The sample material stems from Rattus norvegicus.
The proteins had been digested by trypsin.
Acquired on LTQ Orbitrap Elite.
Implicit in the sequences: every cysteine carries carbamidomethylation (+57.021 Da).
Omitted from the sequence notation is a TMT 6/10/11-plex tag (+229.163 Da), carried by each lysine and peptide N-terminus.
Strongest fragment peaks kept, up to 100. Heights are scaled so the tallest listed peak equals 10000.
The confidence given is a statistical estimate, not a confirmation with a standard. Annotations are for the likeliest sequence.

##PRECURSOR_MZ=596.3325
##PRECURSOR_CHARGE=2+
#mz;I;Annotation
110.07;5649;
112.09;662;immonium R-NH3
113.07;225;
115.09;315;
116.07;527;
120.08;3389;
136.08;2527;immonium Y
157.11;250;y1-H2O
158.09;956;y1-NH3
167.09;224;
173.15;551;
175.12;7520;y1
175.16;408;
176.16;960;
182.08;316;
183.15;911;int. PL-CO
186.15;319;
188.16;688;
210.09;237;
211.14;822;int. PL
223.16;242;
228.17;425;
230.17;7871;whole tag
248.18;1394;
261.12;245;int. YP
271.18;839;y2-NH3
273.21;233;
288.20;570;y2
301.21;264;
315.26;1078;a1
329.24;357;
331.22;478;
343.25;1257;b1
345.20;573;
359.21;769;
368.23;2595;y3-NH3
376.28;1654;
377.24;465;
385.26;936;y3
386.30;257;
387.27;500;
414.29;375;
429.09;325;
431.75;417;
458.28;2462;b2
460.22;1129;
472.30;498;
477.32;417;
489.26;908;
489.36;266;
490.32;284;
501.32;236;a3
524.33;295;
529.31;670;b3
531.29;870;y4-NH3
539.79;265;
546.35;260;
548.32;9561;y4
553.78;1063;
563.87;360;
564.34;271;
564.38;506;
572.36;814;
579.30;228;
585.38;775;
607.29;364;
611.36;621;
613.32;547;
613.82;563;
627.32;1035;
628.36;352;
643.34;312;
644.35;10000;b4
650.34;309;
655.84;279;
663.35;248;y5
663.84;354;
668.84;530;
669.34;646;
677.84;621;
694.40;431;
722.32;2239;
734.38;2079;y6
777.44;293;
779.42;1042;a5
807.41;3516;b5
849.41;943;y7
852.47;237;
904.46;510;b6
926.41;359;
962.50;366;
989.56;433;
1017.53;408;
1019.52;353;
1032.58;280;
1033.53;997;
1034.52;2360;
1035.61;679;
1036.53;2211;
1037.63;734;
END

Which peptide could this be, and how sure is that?
* LDADYPLR	0.99

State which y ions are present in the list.
y1, y2, y3, y4, y5, y6 and y7.

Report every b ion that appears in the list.
b1, b2, b3, b4, b5 and b6.

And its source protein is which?
Density-regulated protein (Denr, B0BNB2), residues 19 to 26.

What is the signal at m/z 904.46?
m/z 904.46 is labelled b6, which refers to the first 6 residues (LDADYP), charge 1+.